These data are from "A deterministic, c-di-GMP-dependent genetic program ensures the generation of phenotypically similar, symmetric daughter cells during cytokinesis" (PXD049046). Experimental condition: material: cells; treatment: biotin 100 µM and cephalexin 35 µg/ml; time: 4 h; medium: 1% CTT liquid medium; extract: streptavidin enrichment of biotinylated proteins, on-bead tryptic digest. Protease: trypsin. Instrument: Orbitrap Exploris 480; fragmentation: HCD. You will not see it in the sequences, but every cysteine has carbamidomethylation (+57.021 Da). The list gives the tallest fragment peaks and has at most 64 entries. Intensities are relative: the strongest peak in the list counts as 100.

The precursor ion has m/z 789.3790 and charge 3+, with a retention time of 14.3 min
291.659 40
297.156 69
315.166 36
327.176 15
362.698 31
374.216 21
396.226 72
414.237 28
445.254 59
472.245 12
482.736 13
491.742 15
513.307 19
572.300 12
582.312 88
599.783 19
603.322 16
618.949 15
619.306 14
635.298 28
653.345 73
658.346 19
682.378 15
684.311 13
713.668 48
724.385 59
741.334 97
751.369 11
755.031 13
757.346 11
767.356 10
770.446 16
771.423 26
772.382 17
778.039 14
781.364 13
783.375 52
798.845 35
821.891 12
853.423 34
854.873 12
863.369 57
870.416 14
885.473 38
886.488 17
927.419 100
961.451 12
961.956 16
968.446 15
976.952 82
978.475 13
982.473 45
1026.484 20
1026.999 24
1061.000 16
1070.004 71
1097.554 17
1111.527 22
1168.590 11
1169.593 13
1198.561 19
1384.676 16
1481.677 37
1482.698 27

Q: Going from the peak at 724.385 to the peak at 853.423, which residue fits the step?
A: The spacing of 129.038 matches glutamate (E), whose residue mass is 129.043.

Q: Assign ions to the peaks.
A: 291.659 is y5^2 | 297.156 is b3-H2O | 315.166 is b3 | 327.176 is y6^2 | 362.698 is y7^2 | 374.216 is y3 | 396.226 is b4-H2O | 414.237 is b4 | 445.254 is y4 | 472.245 is internal VKED | 482.736 is y9-H2O^2 | 491.742 is y9^2 | 513.307 is b5 | 582.312 is y5 | 599.783 is y11^2 | 619.306 is b12-H2O^2 | 635.298 is y12^2 | 653.345 is y6 | 684.311 is b13-NH3^2 | 713.668 is y20^3 | 724.385 is y7 | 741.334 is y14^2 | 751.369 is y21^3 | 757.346 is b14^2 | 770.446 is b7 | 783.375 is p-H2O^3 | 798.845 is y15^2 | 821.891 is b15^2 | 853.423 is y8 | 863.369 is y16^2 | 885.473 is b8 | 927.419 is y17^2 | 961.451 is b18^2 | 961.956 is b18^2 isotope | 968.446 is y18-NH3^2 | 976.952 is y18^2 | 982.473 is y9 | 1026.484 is y19^2 | 1061.000 is b20^2 | 1070.004 is y20^2 | 1097.554 is b10 | 1111.527 is y10 | 1168.590 is b11 | 1169.593 is b11 isotope | 1198.561 is y11 | 1384.676 is b13 | 1481.677 is y14

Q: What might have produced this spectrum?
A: NLSVVKEDPDASEEEAAHAQAR
Confidence in the match: high, 99%
Other candidates: nothing close